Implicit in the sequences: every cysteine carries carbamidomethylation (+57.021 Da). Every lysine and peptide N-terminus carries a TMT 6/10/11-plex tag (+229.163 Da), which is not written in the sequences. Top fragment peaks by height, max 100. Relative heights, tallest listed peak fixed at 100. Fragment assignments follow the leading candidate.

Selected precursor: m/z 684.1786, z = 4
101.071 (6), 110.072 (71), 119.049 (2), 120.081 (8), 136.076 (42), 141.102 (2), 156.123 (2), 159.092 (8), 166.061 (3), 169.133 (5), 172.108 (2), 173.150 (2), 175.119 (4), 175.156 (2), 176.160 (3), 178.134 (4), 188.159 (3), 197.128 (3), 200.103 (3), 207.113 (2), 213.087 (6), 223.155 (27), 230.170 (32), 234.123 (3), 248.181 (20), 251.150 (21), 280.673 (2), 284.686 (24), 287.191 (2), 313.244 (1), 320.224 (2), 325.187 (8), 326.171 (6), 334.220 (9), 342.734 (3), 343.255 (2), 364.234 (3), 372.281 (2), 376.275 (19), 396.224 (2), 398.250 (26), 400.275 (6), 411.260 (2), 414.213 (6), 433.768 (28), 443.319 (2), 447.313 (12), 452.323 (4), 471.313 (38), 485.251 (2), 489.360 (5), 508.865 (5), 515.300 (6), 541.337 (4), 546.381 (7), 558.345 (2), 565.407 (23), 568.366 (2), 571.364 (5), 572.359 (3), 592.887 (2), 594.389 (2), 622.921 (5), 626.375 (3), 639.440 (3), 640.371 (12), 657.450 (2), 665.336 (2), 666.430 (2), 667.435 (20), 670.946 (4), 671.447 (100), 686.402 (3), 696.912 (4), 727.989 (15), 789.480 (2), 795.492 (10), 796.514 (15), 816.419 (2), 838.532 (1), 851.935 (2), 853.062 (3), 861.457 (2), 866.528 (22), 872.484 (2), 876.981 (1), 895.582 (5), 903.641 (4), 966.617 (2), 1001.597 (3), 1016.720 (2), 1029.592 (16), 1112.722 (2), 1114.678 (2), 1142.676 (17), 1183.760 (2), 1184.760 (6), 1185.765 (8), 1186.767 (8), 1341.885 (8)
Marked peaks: y1 at 376.275, y2 at 447.313, y3 at 546.381, y4 at 903.641, y4^2+ at 452.323, y5 at 1016.720, y5^2+ at 508.865, y6^2+ at 565.407, y7^2+ at 622.921, y8 at 1341.885, y8^2+ at 671.447, y9^2+ at 727.989, y10^2+ at 796.514, y11^2+ at 853.062, b1 at 287.191, b2 at 400.275, b3 at 471.313, b4 at 568.366, b5 at 667.435, b6 at 795.492, b7 at 866.528, b8 at 1029.592, b9 at 1142.676, b10^2+ at 640.371, b11^2+ at 696.912, a2 at 372.281, a3 at 443.319, a5 at 639.440, a7 at 838.532, a8 at 1001.597, a9 at 1114.678, internal-PV-CO at 169.133, internal-QA-CO at 172.108, internal-PV at 197.128, internal-QA at 200.103, internal-PD at 213.087, internal-LH-CO at 223.155, internal-LH at 251.150, internal-PVQ at 325.187, internal-IPD at 326.171, internal-LHI at 364.234, internal-APVQ at 396.224, internal-YLH at 414.213, internal-AYLH at 485.251, internal-PDIIKV at 895.582, imm. Q at 101.071, imm. H at 110.072, imm. Y at 136.076, intact tag at 230.170
Sequences that fit:
1. GLAPVQAYLHIPDIIKVAK, firm
PTMs: only the fixed ones
Molecular formula: C121[13C]12H220N27[15N]3O30
Monoisotopic mass: 2732.6925 Da
Matched intensity: 72%
Backbone bonds with an ion: 18 of 18
Neutral mass: 2732.685 Da
Order not shown by the fragments: none

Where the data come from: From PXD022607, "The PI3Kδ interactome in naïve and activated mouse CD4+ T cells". The biological material was derived from Mus musculus. Experimental condition: material: CD4+ T cell blasts; extract: streptavidin affinity purification; mixed: p110δ-AviTag vs control pull-down, unstimulated vs TCR-stimulated. Proteins were cut into peptides with trypsin. Fragmentation was carried out by HCD, with Q Exactive Plus as the instrument.